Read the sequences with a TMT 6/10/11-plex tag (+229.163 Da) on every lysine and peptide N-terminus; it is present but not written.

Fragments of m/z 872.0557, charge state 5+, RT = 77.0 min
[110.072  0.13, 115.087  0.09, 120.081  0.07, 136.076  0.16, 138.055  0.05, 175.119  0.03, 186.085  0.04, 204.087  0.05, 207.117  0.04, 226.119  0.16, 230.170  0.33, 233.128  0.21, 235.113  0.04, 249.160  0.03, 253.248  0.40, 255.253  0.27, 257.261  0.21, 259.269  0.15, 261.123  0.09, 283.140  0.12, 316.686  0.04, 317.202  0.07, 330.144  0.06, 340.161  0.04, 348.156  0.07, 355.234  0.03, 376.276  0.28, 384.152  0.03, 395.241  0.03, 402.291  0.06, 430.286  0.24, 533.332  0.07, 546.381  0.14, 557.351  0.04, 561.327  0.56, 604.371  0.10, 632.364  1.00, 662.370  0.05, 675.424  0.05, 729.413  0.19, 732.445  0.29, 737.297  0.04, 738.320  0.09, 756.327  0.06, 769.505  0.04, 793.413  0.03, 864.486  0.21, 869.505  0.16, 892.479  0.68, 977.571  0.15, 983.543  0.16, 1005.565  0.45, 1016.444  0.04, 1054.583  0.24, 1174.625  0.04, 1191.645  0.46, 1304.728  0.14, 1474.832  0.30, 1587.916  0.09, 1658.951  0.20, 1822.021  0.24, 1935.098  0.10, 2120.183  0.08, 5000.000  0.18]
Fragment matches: 110.072 imm H | 136.076 imm Y | 226.119 internal PQ | 230.170 whole tag | 233.128 internal PY-28 | 261.123 internal PY | 283.140 internal PQG | 317.202 b_1 | 330.144 internal SPY-18 | 340.161 internal PQGG | 348.156 internal SPY | 355.234 internal ALGL | 376.276 y_1 | 402.291 a_2 | 430.286 b_2 | 533.332 a_3 | 546.381 y_3 | 561.327 b_3 | 604.371 a_4 | 632.364 b_4 | 675.424 y_4 | 729.413 b_5 | 732.445 y_5 | 864.486 a_6 | 869.505 y_6 | 892.479 b_6 | 977.571 a_7 | 983.543 y_7 | 1005.565 b_7 | 1054.583 y_8 | 1174.625 y_9-17 | 1191.645 y_9 | 1304.728 y_10 | 1474.832 y_12 | 1587.916 y_13 | 1658.951 y_14 | 1822.021 y_15 | 1935.098 y_16 | 2120.183 y_19
Possible sequences:
  SLMAPYLPQGGTGGGGSPYSEGGALYALGLIHANHGEGIK, confident
Molecular formula: C189[13C]8H305N49[15N]2O58S
Calculated mass: 4355.2414 Da
Mass error: +0.2 ppm
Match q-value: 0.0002
Species: Pisum sativum
Residues the ladder does not order: P8-E21, G22-A24, G29-L30, G38-I39

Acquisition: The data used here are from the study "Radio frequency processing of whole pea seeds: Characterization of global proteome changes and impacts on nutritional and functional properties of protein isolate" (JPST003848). Source organism: Lathyrus oleraceus subsp. oleraceus. Recorded for this sample: material: seed protein isolate. Protease: trypsin. Instrument used: Q Exactive.